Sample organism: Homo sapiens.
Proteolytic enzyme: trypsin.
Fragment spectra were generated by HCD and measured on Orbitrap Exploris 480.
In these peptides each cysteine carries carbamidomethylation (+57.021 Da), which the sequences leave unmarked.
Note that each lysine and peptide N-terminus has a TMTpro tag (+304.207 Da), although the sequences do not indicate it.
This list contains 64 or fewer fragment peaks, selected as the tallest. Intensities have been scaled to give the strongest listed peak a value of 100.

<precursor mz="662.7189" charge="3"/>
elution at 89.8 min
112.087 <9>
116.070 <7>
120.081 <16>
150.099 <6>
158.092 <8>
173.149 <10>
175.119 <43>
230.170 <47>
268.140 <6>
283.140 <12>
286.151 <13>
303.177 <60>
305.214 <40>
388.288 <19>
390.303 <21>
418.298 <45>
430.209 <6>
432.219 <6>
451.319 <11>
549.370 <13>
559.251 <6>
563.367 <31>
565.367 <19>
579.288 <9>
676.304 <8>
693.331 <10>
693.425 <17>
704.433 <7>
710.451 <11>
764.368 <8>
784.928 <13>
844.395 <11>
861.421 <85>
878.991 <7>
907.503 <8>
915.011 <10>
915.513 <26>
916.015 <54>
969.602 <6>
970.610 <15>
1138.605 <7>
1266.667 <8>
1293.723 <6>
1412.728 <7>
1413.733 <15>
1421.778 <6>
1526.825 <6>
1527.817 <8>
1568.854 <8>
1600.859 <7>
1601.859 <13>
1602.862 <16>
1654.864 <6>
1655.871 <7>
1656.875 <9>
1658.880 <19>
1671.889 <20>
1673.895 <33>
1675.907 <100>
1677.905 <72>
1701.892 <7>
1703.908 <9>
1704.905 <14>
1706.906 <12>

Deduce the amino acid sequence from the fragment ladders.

The precursor at m/z 662.7189, charge 3+, has a neutral mass of 1985.135 Da.

From a start of water plus a proton (19.018), the y ions read from the C-terminal end:
y1 175.119: +156.101 = R
y2 303.177: +128.058 = Q
y3 432.219: +129.042 = E
y4 579.288: +147.069 = F
y5 693.331: +114.043 = N
y6 764.368: +71.037 = A
y7 861.421: +97.053 = P
y8 1293.723: +432.302 = K(+304.21)
y9 1421.778: +128.055 = Q
y10 1568.854: +147.076 = F
Subtracting the last y ion from MH+: 417.29 = L/I with the terminal +304.21

b series (read from the N-terminus; start 1.007, a proton):
b1 418.298: +417.291 = L/I with the terminal +304.21
b2 565.367: +147.069 = F
b3 693.425: +128.058 = Q

The matching sequence is LFQKPANFEQR, which has a calculated mass of 1985.134 Da. The steps do not tell L from I, so the letters chosen there are not shown by the ladders.

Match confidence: 99%
Identified fragments:
* 112.087 = immonium R-NH3
* 120.081 = immonium F
* 158.092 = y1-NH3
* 175.119 = y1
* 283.140 = PAN internal
* 286.151 = y2-NH3
* 303.177 = y2
* 305.214 = whole tag
* 390.303 = a1
* 418.298 = b1
* 430.209 = PANF internal
* 432.219 = y3
* 559.251 = PANFE internal
* 563.367 = b4²⁺
* 565.367 = b2
* 579.288 = y4
* 676.304 = y5-NH3
* 693.331 = y5
* 693.425 = b3
* 704.433 = b7²⁺
* 764.368 = y6
* 784.928 = y10²⁺
* 844.395 = y7-NH3
* 861.421 = y7
* 1293.723 = y8
* 1421.778 = y9
* 1568.854 = y10